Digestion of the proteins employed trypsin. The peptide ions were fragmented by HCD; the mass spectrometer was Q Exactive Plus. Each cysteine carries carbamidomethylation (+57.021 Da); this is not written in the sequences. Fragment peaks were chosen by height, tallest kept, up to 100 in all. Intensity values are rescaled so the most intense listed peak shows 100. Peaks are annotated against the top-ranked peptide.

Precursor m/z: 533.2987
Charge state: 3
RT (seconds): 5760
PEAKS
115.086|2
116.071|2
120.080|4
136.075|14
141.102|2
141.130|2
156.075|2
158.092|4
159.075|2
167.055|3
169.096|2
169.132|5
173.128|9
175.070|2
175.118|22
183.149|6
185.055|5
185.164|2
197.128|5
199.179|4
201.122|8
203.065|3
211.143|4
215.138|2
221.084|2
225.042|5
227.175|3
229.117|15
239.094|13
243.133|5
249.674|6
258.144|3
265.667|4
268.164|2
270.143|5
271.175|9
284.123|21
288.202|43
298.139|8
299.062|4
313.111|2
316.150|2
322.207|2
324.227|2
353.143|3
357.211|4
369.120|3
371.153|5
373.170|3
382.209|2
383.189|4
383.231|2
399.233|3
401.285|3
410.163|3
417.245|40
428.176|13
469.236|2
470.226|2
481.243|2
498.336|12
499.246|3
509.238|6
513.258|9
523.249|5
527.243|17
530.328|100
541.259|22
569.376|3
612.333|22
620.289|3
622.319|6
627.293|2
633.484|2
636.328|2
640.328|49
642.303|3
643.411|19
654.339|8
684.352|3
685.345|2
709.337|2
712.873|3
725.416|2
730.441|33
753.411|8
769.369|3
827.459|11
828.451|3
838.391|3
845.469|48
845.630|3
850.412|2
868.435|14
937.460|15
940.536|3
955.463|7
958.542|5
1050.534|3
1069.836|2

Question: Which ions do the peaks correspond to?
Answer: 175.118 = y(1) | 288.202 = y(2) | 417.245 = y(3) | 530.328 = y(4) | 265.667 = y(4)²⁺ | 643.411 = y(5) | 322.207 = y(5)²⁺ | 730.441 = y(6) | 845.469 = y(7) | 197.128 = b(2) | 268.164 = b(3) | 383.189 = b(4) | 470.226 = b(5) | 527.243 = b(6) | 640.328 = b(7) | 753.411 = b(8) | 868.435 = b(9) | 955.463 = b(10) | 158.092 = y(1)-NH3 | 271.175 = y(2)-NH3 | 399.233 = y(3)-H2O | 357.211 = y(6)-NH3²⁺ | 827.459 = y(7)-H2O | 940.536 = y(8)-H2O | 509.238 = b(6)-H2O | 622.319 = b(7)-H2O | 937.460 = b(10)-H2O | 1050.534 = b(11)-H2O | 169.132 = a(2) | 499.246 = a(6) | 612.333 = a(7) | 725.416 = a(8) | 141.102 = internal-PA-CO | 169.096 = internal-PA | 173.128 = internal-SL-CO | 175.070 = internal-DS-CO | 185.055 = internal-DS-H2O | 199.179 = internal-II-CO | 201.122 = internal-SL | 203.065 = internal-DS | 215.138 = internal-LE-CO | 227.175 = internal-II | 229.117 = internal-ID | 243.133 = internal-LE | 258.144 = internal-SGI | 284.123 = internal-PAD | 298.139 = internal-IDS-H2O | 316.150 = internal-IDS | 371.153 = internal-PADS | 373.170 = internal-DSGI | 428.176 = internal-PADSG | 541.259 = internal-PADSGI

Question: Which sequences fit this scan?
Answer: VPADSGIIDSLLELR
Estimated confidence: 99%

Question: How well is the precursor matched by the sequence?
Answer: Computed m/z 533.2980, giving +1.2 ppm error.

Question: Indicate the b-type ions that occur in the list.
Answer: b2, b3, b4, b5, b6, b7, b8, b9 and b10.